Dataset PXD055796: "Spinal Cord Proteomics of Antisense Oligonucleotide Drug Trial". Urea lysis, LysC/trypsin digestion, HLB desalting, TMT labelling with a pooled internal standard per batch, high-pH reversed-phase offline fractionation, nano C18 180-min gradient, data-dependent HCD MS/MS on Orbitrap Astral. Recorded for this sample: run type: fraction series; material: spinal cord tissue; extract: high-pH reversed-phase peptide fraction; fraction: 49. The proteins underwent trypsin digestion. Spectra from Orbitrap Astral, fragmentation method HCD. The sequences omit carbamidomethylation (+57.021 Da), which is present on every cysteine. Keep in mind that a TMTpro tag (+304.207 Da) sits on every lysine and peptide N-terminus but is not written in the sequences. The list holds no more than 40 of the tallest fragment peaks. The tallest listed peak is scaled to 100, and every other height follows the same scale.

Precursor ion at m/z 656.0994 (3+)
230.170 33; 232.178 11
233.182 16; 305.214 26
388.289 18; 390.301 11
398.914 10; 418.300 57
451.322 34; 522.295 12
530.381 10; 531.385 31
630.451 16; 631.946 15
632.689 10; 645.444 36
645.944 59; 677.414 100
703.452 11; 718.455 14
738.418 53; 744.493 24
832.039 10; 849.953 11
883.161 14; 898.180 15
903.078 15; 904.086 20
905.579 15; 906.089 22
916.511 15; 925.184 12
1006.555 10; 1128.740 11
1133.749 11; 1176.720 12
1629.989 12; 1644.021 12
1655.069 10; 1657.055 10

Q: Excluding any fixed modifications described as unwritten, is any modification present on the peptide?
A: The answer is no.

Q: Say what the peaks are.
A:
m/z 305.214: tag ion
m/z 390.301: a1
m/z 418.300: b1
m/z 451.322: y1
m/z 531.385: b2
m/z 630.451: b3
m/z 645.444: b6^2+
m/z 677.414: y3
m/z 718.455: y7^2+
m/z 744.493: b4

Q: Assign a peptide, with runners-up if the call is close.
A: LIVNLKPEK, firm

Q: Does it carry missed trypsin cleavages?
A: None were missed.